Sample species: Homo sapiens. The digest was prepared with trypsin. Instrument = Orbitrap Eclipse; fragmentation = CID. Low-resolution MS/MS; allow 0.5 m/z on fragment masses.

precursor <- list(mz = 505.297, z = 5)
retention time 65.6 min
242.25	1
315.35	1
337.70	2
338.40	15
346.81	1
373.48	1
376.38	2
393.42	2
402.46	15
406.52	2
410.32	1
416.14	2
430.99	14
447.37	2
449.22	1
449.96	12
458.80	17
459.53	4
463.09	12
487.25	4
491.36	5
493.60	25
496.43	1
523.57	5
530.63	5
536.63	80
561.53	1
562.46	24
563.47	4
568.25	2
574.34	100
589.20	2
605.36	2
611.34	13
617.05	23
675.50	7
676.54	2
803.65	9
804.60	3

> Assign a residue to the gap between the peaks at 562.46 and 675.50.
With a residue mass of 113.08, leucine or isoleucine (L/I) matches the gap of 113.04.

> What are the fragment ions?
493.60 (y(7)+++), 536.63 (y(8)+++), 574.34 (y(9)+++), 617.05 (y(10)+++), 376.38 (b(1)+), 447.37 (b(2)+), 562.46 (b(3)+), 675.50 (b(4)+), 338.40 (b(4)++), 803.65 (b(5)+), 402.46 (b(5)++), 523.57 (b(7)++), 589.20 (b(8)++), 563.47 (b(3)+ isotope), 676.54 (b(4)+ isotope), 804.60 (b(5)+ isotope)

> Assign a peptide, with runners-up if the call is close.
[+304.2071]-AADLQLEMTQK[+304.2071]PHK[+304.2071] (firm, 99%)